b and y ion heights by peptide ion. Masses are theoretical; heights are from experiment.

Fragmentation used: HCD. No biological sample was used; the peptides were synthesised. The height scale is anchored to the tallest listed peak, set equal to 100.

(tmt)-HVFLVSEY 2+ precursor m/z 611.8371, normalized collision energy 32
182.081 19 y1
311.124 3 y2
363.729 38 b4++
367.229 16 b1
398.156 5 y3
413.263 6 b5++
456.779 7 b6++
466.298 34 b2
613.366 86 b3
726.450 100 b4
825.518 44 b5
912.550 13 b6
1041.593 7 b7

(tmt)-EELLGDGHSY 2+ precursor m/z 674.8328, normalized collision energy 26
182.081 1 y1
269.113 9 y2
359.213 4 b1
406.172 10 y3
463.194 19 y4
488.255 9 b2
540.780 100 b8++
578.221 7 y5
584.296 90 b9++
601.339 13 b3
635.242 13 y6
714.424 25 b4
748.326 4 y7
771.445 14 b5
861.410 4 y8
886.472 50 b6
943.493 76 b7
990.453 2 y9
1080.552 7 b8

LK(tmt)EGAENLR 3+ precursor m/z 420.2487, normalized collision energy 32
175.119 47 y1
236.178 8 b2++
288.203 17 y2
402.246 50 y3
471.349 78 b2
531.289 76 y4
573.327 100 y8++
600.392 8 b3
602.326 34 y5
659.347 71 y6
788.390 47 y7

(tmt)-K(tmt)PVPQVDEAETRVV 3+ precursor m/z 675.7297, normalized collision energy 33
294.218 11 b1++
342.744 2 b2++
392.278 32 b3++
474.303 12 y4
504.834 15 b5++
554.368 7 b6++
587.428 7 b1
603.346 3 y5
611.882 12 b7++
621.820 6 y11++
674.383 5 y6
676.403 100 b8++
711.922 4 b9++
776.443 6 b10++
783.549 5 b3
803.426 6 y7
918.453 5 y8
1017.521 4 y9
1242.632 8 y11
1438.754 2 y13

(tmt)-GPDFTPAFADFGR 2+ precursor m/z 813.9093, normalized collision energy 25
175.119 8 y1
232.140 2 y2
287.192 15 b1
379.209 100 y3
494.236 3 y4
499.271 86 b3
565.273 2 y5
646.340 11 b4
670.817 1 y12++
712.341 1 y6
747.387 25 b5
880.431 17 y8
915.477 8 b7
981.479 7 y9
1062.546 5 b8
1128.547 66 y10
1133.583 6 b9
1248.610 75 b10
1340.627 12 y12
1395.678 3 b11

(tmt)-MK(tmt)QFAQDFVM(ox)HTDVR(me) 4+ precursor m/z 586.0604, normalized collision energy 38
189.135 8 y1
288.203 49 y2
321.172 7 y5++
359.738 2 b2++
361.211 1 b1
394.690 3 y6++
403.230 5 y3
423.767 11 b3++
497.301 19 b4++
504.278 13 y4
532.820 18 b5++
596.849 11 b6++
641.337 18 y5
654.363 100 b7++
685.346 2 b13+++
727.897 29 b8++
777.431 13 b9++
788.372 4 y6
850.949 2 b10++

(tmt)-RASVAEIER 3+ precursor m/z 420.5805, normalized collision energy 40
175.119 100 y1
193.639 20 b1++
229.158 5 b2++
272.674 15 b3++
304.162 14 y2
322.208 3 b4++
357.727 27 b5++
386.271 2 b1
417.246 34 y3
422.248 76 b6++
478.790 5 b7++
543.311 6 b8++
546.288 26 y4
617.325 47 y5
643.409 3 b4
714.446 9 b5
716.394 7 y6
803.426 8 y7
843.489 17 b6
874.463 7 y8

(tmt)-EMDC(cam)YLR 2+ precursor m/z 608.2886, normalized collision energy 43
175.119 100 y1
288.203 9 y2
359.213 36 b1
451.266 5 y3
490.253 14 b2
605.280 58 b3
611.297 36 y4
726.324 3 y5
765.311 25 b4
857.364 7 y6
928.374 5 b5

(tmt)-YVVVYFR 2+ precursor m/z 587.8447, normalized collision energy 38
175.119 82 y1
322.187 8 y2
393.234 44 b1
485.251 9 y3
492.302 49 b2
584.319 12 y4
591.370 100 b3
683.388 22 y5
690.439 97 b4
782.456 34 y6
853.502 38 b5
1000.570 7 b6

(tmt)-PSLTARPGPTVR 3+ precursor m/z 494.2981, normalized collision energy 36
175.119 60 y1
236.648 2 y4++
274.187 3 y2
313.685 12 y6++
327.223 2 b1
414.255 16 b2
427.254 9 y8++
428.266 27 b6++
472.288 9 y4
477.778 4 y9++
505.303 12 b8++
527.339 17 b3
529.309 14 y5
534.320 2 y10++
604.353 28 b10++
626.362 100 y6
628.387 18 b4
653.888 19 b11++
699.424 9 b5